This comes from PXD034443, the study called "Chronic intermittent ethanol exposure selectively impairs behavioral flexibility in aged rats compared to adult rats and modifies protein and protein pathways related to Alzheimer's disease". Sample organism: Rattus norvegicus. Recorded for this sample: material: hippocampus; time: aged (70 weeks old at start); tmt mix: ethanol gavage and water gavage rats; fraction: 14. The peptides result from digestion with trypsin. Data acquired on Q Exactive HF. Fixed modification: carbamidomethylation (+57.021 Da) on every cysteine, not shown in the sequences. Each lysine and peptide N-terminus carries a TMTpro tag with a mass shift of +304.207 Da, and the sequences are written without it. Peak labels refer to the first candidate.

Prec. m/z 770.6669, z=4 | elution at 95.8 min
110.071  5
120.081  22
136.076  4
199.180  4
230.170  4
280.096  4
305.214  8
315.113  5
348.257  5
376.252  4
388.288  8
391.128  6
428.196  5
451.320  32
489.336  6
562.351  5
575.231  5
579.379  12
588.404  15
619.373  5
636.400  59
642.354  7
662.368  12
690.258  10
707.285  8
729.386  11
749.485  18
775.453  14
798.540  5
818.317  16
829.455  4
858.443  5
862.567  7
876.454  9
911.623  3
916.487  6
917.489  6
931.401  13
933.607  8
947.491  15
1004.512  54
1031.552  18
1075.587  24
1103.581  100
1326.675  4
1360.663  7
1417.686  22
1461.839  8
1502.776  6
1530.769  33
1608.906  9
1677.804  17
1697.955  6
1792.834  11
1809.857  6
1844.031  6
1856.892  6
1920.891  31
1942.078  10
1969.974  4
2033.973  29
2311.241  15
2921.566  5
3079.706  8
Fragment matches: 451.320 y1, 579.379 y2, 636.400 y3, 749.485 y4, 862.567 y5, 933.607 y6, 775.453 y11²⁺, 376.252 b1, 642.354 b3, 729.386 b4, 876.454 b5, 947.491 b6, 1004.512 b7, 1103.581 b8, 1360.663 b10, 1417.686 b11, 1530.769 b12, 1677.804 b13, 1792.834 b14, 1920.891 b15, 2033.973 b16, 562.351 y2-NH3, 619.373 y3-NH3, 858.443 b5-H2O, 1856.892 b15-CH4SO, 1969.974 b16-CH4SO, 348.257 a1, 1075.587 a8, 1502.776 a12, 315.113 int. PCG, 391.128 int. M(ox)DQ, 428.196 int. PCGI, 575.231 int. PCGIM(ox), 690.258 int. PCGIM(ox)D, 110.071 H immonium, 120.081 F immonium, 305.214 tag ion
Possible identities: {"AEHSFAGVPCGIM(ox)DQLIALLGQK": "very high"}
Calculated mass: 3078.6491 Da; Intensity explained: 75%; Cleavages seen: 20 of 22; From protein: Galactokinase (Galk1, A0A8I6ARU6); Species: Rattus norvegicus; Measured neutral mass: 3078.638 Da; Order not fixed by the main ion series: E2-H3, P9-C10